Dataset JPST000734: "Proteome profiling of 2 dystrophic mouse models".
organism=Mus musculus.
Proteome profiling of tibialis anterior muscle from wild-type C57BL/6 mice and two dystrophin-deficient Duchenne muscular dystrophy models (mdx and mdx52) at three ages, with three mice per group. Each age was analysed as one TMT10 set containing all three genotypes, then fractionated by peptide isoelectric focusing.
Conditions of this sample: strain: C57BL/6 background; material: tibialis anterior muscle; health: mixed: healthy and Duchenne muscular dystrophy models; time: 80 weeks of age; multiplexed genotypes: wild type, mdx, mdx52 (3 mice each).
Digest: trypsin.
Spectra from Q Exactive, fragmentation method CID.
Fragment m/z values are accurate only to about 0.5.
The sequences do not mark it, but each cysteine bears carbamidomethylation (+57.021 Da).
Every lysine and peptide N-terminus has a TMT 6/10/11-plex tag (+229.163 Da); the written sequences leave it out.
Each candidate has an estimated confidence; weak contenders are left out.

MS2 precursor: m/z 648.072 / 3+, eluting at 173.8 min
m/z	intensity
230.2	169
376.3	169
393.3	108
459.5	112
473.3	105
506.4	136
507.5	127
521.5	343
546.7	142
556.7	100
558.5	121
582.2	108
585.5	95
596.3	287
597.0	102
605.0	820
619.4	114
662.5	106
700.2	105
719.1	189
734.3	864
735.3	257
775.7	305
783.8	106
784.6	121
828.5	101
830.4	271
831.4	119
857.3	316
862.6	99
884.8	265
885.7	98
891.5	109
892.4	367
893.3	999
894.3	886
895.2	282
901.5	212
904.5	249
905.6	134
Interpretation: YLLDQYALKK
Confidence: almost certain
Formula: C84[13C]12H155N16[15N]3O22
Calculated mass: 1941.1908 Da
Matched intensity: 34%
Bonds covered: 7 of 9
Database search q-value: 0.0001
Protein match: Myomesin 2 (Myom2, Q14BI5)
Location: 27-36
Organism: Mus musculus
Measured neutral mass: 1941.194 Da
Order taken from the database: A7-K9
Ion assignments:
- y1, 376.3
- b1, 393.3
- y4++, 459.5
- b2, 506.4
- y6++, 605.0
- b3, 619.4
- y7++, 662.5
- y8++, 719.1
- b4, 734.3
- b4 M+1, 735.3
- y9++, 775.7
- b5, 862.6